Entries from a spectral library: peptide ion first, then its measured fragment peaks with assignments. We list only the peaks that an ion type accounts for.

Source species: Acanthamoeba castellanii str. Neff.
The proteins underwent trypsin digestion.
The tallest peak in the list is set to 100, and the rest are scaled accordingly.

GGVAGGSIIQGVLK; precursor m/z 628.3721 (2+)
129.102	20	y1-H2O
147.113	6	y1
186.123	13	a3
214.119	100	b3
227.175	5	int. II
257.161	10	a4
260.197	15	y2
285.156	13	b4
299.171	5	int. IQG
315.164	5	int. GGSI
416.287	35	y4
527.318	14	y5-NH3
544.346	34	y5
657.429	62	y6
914.560	21	y9
971.585	73	y10
1042.619	27	y11
Estimated probability: 99%

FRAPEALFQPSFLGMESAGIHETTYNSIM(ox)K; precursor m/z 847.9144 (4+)
101.071	8	imm. Q
120.081	56	imm. F
157.097	3	int. PS-CO
167.081	3	int. PS-H2O
185.092	5	int. PS
230.150	3	y2-CH4SO
276.134	15	int. FQ
294.148	10	y2
314.149	6	int. PSF-H2O
332.160	8	int. PSF
445.245	3	int. PSFL
494.264	3	y4
601.309	6	b5
608.307	3	y5
672.346	26	b6
757.436	14	a7
771.366	4	y6
785.430	79	b7
872.412	3	y7
904.505	13	a8
932.498	38	b8
973.464	6	y8
1032.561	13	a9
1038.505	3	y9-CH4SO
1060.557	53	b9
1102.510	6	y9
1175.568	8	y10-CH4SO
1239.567	17	y10
1244.644	3	b11
1345.679	3	y12-CH4SO
1373.697	3	b12-H2O
1409.671	7	y12
1480.705	5	y13
1503.734	5	y14-CH4SO
1567.747	10	y14
1632.783	4	y15-CH4SO
1678.775	3	y15-H2O
1696.789	11	y15
1763.822	4	y16-CH4SO
1827.818	10	y16
1933.929	11	y18-CH4SO
1997.931	24	y18
2080.999	8	y19-CH4SO
2144.998	15	y19
2168.026	7	y20-CH4SO
2232.027	14	y20
2265.085	43	y21-CH4SO
2311.075	12	y21-H2O
2329.082	100	y21
2439.128	9	y22-H2O
Estimated probability: 99%

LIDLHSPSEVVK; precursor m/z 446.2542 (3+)
110.072	51	imm. H
129.102	32	y1-H2O
130.086	23	y1-NH3
147.113	40	y1
199.181	89	a2
201.124	13	int. ID-CO
225.098	15	int. HS
227.175	12	b2
229.118	8	int. ID
246.181	22	y2
251.150	13	int. LH
329.692	5	y6++
338.182	7	int. LHS
345.249	7	y3
366.177	29	int. DLH
413.203	11	int. PSEV
453.209	18	int. DLHS
479.262	8	int. IDLH
512.270	6	int. PSEVV
658.377	69	y6
727.394	4	y7-H2O
745.409	98	y7
864.455	52	y8-H2O
882.470	100	y8
977.543	19	y9-H2O
995.555	28	y9
1092.567	38	y10-H2O
1110.580	85	y10
1205.656	18	y11-H2O
1223.663	66	y11
Estimated probability: 99%